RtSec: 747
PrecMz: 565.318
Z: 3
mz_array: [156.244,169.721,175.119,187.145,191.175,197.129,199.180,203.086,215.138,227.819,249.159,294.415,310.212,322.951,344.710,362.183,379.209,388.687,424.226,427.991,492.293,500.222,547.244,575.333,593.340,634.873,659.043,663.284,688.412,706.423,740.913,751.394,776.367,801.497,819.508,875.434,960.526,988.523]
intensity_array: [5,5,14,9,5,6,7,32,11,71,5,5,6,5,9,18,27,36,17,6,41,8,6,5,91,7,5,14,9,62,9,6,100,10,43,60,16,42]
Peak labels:
175.119,y1+
379.209,y3+
492.293,y4+
593.340,y5+
706.423,y6+
819.508,y7+
776.367,b6+
388.687,b6++
875.434,b7+
988.523,b8+
362.183,y3-NH3+
575.333,y5-H2O+
688.412,y6-H2O+
344.710,y6-H2O++
801.497,y7-H2O+
249.159,a2+
960.526,a8+
187.145,internal LT-CO
197.129,internal LT-H2O
215.138,internal LT
500.222,internal RNND
Shortlist:
1. LYRNNDVLLTLFGR [99%]
Modifications: none | Formula: C77H124N22O21 | Intensity explained: 75% | Observed mass: 1692.932 Da | Residues whose order the peaks leave open: L1-D6, F12-G13

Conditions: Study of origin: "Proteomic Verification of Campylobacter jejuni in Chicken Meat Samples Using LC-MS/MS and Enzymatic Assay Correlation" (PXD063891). Sample details: material: bacterial colonies isolated from retail chicken meat; medium: selective agar, microaerobic, 37 °C; extract: whole-cell lysate, in-gel trypsin digest. The digesting enzyme was trypsin. Instrument of acquisition: Orbitrap Exploris 240.